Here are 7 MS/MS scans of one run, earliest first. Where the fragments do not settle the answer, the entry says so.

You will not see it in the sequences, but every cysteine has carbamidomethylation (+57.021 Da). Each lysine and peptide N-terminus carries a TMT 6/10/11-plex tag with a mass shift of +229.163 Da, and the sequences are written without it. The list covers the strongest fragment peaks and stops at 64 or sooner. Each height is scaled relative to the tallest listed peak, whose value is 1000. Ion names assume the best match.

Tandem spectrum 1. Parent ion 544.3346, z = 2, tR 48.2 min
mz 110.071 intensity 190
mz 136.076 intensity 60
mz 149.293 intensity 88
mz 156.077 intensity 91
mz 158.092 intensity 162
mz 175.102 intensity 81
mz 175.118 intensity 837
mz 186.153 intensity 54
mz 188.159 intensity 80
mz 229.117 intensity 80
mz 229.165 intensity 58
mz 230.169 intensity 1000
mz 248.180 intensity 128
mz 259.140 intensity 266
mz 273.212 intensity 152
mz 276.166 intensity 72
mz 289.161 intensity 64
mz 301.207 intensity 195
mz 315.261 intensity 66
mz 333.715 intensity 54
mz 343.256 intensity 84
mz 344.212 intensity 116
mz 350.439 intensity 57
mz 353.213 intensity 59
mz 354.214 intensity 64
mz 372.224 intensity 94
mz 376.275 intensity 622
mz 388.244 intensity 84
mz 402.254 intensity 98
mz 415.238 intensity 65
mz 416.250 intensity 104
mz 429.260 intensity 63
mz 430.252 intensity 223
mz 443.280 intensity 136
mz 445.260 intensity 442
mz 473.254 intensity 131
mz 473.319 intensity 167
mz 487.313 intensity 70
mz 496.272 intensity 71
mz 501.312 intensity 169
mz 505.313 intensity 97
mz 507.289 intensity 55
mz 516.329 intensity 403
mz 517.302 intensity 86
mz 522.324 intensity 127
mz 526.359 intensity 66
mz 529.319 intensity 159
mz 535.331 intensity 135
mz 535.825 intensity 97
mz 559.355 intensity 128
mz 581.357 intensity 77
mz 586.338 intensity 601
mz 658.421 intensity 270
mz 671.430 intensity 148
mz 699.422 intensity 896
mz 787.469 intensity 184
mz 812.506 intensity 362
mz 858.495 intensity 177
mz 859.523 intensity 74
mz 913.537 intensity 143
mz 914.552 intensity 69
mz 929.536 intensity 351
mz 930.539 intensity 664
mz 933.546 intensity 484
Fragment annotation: {"175.118": "y1", "276.166": "y2", "559.355": "y5", "658.421": "y6", "787.469": "y7", "301.207": "b1", "430.252": "b2", "529.319": "b3", "586.338": "b4", "699.422": "b5", "812.506": "b6", "158.092": "y1-17", "259.140": "y2-17", "372.224": "y3-17", "273.212": "a1", "402.254": "a2", "671.430": "a5", "535.331": "parent-18^2+", "535.825": "parent-17^2+", "230.169": "whole tag"}
Putative peptide: AEVGLLTR [0.60]; alternatively AEVGILTR [0.35]
Mass alone cannot separate the I and L versions.

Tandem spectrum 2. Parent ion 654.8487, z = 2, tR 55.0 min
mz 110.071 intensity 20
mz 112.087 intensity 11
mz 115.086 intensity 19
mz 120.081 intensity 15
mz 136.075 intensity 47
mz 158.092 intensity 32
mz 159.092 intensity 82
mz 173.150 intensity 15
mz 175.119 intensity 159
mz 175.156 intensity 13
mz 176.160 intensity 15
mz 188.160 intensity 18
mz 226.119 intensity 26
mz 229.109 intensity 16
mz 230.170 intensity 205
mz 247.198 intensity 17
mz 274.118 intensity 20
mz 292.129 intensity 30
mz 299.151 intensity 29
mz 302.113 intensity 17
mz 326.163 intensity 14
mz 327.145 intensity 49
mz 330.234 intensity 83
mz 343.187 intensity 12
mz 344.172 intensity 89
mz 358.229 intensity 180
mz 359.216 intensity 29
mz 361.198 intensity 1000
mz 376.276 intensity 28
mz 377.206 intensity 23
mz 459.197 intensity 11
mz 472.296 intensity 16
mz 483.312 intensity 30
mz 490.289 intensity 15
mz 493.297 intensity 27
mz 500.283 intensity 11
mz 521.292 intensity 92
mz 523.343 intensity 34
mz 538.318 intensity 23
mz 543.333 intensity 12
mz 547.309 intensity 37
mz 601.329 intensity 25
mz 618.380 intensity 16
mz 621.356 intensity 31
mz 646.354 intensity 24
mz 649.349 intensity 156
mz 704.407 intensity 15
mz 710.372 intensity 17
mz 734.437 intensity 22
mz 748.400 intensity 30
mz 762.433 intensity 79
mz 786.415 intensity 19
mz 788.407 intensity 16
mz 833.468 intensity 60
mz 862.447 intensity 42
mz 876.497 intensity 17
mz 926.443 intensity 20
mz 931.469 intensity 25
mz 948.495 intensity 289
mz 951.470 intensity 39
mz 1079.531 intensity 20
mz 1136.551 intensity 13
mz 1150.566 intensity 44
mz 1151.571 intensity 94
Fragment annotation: {"175.119": "y1", "361.198": "y2", "788.407": "y6", "951.470": "y7", "358.229": "b1", "521.292": "b2", "649.349": "b3", "762.433": "b4", "833.468": "b5", "948.495": "b6", "158.092": "y1-17", "343.187": "y2-18", "344.172": "y2-17", "459.197": "y3-17", "931.469": "b6-17", "330.234": "a1", "493.297": "a2", "621.356": "a3", "734.437": "a4", "274.118": "int. DW-28", "292.129": "int. YQ", "302.113": "int. DW", "112.087": "imm R-17", "136.075": "imm Y", "159.092": "imm W", "230.170": "whole tag"}
Putative peptide: QYQLADWR [0.99]
Monoisotopic mass: 1307.6825 Da
Cleavages seen: 7 of 7

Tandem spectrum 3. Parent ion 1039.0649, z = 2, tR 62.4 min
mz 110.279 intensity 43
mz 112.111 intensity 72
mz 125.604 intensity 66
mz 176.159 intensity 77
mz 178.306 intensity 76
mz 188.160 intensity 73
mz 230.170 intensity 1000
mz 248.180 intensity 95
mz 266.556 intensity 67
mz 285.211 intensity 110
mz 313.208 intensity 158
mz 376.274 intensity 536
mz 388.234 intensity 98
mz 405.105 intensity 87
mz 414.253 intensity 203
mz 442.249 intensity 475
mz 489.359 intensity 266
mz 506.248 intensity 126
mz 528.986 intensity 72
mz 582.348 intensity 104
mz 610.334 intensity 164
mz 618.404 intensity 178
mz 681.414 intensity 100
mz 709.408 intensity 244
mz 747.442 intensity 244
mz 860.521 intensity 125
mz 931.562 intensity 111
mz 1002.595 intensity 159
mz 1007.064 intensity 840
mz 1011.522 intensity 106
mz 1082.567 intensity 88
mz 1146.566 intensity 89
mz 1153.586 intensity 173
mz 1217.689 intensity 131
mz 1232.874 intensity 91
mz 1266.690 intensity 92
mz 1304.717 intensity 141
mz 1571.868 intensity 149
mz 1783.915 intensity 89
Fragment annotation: {"376.274": "y1", "489.359": "y2", "618.404": "y3", "747.442": "y4", "860.521": "y5", "931.562": "y6", "1002.595": "y7", "1217.689": "y9", "1304.717": "y10", "1571.868": "y13", "506.248": "b2", "1146.566": "b9", "442.249": "b2-64", "610.334": "b4-64", "709.408": "b5-64", "1011.522": "b8-64", "1082.567": "b9-64", "1266.690": "b11-64", "1007.064": "parent-64^2+", "230.170": "whole tag"}
Putative peptide: M(ox)EPAVSSQAAIEELK [0.99]
Monoisotopic mass: 2076.1179 Da
Cleavages seen: 10 of 14
Protein's organism: Mus musculus

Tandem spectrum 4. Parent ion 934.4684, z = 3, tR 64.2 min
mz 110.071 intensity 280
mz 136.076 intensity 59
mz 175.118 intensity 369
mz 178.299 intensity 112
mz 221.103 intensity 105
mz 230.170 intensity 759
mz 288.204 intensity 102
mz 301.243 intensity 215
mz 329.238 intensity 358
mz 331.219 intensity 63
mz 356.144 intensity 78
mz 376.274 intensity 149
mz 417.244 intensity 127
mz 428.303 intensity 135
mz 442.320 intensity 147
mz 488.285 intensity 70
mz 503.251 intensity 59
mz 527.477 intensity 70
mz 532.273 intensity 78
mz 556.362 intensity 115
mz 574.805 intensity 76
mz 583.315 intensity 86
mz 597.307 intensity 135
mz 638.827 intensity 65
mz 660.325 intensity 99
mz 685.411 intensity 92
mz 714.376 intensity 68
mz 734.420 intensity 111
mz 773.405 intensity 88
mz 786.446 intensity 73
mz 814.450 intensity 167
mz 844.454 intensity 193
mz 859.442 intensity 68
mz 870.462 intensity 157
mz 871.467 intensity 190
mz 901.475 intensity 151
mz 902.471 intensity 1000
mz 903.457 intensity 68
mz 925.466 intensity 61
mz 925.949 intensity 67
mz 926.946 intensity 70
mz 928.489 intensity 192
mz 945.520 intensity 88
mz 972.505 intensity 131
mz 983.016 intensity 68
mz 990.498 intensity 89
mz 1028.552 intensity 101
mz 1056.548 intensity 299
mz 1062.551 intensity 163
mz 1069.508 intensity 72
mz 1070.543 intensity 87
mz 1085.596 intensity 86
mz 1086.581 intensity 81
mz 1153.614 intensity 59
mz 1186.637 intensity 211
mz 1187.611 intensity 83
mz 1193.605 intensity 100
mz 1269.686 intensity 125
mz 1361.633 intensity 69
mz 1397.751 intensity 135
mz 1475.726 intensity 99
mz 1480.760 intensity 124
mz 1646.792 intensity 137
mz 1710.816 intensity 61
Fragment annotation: {"175.118": "y1", "288.204": "y2", "417.244": "y3", "532.273": "y4", "660.325": "y5", "773.405": "y6", "844.454": "y7", "972.505": "y8", "1085.596": "y9", "1186.637": "y10", "329.238": "b1", "428.303": "b2", "556.362": "b3", "685.411": "b4", "814.450": "b5", "928.489": "b6", "1056.548": "b7", "1193.605": "b8", "597.307": "b8^2+", "301.243": "a1", "1028.552": "a7", "110.071": "imm H", "230.170": "whole tag"}
Putative peptide: VVQEENQHM(ox)QM(ox)TIQALQDELR [0.90]
Monoisotopic mass: 2800.3687 Da
Cleavages seen: 18 of 20

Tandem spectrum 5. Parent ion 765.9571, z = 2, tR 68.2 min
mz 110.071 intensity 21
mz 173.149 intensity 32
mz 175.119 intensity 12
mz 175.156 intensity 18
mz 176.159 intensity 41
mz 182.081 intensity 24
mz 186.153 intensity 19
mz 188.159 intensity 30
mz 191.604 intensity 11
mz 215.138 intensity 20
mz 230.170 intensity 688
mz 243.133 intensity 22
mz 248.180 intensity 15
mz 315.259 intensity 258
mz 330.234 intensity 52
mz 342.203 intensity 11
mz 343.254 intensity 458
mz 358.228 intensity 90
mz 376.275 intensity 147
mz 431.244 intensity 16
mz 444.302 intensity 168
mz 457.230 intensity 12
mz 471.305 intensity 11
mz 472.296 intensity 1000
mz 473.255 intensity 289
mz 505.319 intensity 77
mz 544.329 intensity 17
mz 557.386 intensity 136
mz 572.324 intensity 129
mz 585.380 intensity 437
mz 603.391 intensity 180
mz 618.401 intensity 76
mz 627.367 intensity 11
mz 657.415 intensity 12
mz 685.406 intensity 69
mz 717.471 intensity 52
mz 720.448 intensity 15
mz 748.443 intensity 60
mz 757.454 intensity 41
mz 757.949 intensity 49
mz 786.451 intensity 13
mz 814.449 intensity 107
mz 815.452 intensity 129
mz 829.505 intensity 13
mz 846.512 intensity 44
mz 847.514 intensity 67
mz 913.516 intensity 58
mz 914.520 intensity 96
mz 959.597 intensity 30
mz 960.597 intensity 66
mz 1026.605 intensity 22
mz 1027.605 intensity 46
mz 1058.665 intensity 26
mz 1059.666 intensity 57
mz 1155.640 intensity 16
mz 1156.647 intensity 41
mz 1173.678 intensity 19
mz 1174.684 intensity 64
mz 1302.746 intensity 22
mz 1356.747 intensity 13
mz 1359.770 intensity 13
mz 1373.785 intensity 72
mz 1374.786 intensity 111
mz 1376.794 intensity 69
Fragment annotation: {"376.275": "y1", "505.319": "y2", "618.401": "y3", "717.471": "y4", "846.512": "y5", "959.597": "y6", "1058.665": "y7", "358.228": "b1", "473.255": "b2", "572.324": "b3", "685.406": "b4", "814.449": "b5", "913.516": "b6", "1026.605": "b7", "1155.640": "b8", "330.234": "a1", "544.329": "a3", "657.415": "a4", "786.451": "a5", "757.454": "parent-17^2+", "342.203": "int. VIE", "457.230": "int. DVIE", "230.170": "whole tag", "757.949": "parent-17^2+ isotope"}
Putative peptide: QDVIEVIEK [0.99]
Monoisotopic mass: 1529.9071 Da
Cleavages seen: 8 of 8

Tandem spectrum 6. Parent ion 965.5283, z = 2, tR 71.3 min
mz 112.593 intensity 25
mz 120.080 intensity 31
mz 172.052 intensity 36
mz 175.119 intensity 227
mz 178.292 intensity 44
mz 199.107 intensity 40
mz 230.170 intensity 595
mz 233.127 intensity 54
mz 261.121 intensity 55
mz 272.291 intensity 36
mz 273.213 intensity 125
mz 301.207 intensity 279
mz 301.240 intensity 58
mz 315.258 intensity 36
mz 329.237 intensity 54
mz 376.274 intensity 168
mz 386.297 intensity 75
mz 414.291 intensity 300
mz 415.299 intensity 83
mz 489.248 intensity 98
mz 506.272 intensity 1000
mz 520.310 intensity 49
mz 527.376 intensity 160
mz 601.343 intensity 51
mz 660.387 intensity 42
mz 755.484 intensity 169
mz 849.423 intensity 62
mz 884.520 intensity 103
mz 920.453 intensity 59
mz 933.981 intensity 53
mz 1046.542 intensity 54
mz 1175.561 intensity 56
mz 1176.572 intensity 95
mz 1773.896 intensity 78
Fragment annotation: {"175.119": "y1", "506.272": "y4", "1175.561": "y11", "301.207": "b1", "414.291": "b2", "527.376": "b3", "755.484": "b5", "884.520": "b6", "489.248": "y4-17", "273.213": "a1", "386.297": "a2", "199.107": "int. PT", "233.127": "int. PY-28", "261.121": "int. PY", "230.170": "whole tag"}
Putative peptide: AIILDEPTAGVDPYAR [0.90]
Monoisotopic mass: 1929.0410 Da
Cleavages seen: 7 of 15

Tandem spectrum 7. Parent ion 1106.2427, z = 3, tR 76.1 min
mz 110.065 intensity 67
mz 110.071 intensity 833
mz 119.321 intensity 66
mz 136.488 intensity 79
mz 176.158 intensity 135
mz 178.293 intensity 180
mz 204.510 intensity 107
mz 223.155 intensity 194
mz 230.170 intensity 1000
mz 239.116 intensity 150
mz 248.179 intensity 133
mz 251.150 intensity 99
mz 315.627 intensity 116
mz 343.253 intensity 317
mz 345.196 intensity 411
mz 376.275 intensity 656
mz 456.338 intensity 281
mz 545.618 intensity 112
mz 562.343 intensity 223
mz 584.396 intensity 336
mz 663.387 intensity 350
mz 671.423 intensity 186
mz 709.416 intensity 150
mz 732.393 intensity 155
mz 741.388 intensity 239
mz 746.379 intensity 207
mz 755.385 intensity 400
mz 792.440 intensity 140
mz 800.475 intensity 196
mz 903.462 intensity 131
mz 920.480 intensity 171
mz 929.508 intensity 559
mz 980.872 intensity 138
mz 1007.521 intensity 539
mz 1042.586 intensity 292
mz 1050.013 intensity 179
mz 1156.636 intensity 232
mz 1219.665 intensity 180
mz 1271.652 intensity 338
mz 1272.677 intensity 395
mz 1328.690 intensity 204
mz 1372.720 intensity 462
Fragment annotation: {"376.275": "y1", "562.343": "y3", "663.387": "y4", "792.440": "y5", "920.480": "y6", "1007.521": "y7", "1219.665": "y9", "343.253": "b1", "456.338": "b2", "584.396": "b3", "671.423": "b4", "800.475": "b5", "929.508": "b6", "1042.586": "b7", "1156.636": "b8", "1271.652": "b9", "1372.720": "b10", "755.385": "b11^2+", "903.462": "y6-17", "746.379": "b11-18^2+", "223.155": "int. HI-28", "251.150": "int. HI", "110.071": "imm H", "230.170": "whole tag"}
Putative peptide: LIQSEEINDTHIQTMDLVSQETGEK [0.90]
Monoisotopic mass: 3315.6910 Da
Cleavages seen: 18 of 24
Protein's organism: Mus musculus

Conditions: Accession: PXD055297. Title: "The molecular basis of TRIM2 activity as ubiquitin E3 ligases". Species in the dataset: Homo sapiens and Mus musculus. The sample: method: TMT isobaric labelling, high pH reversed-phase fractionation, nanoLC-MS/MS DDA; fraction: fraction 10. Peptides were produced with trypsin as the protease. These are HCD spectra.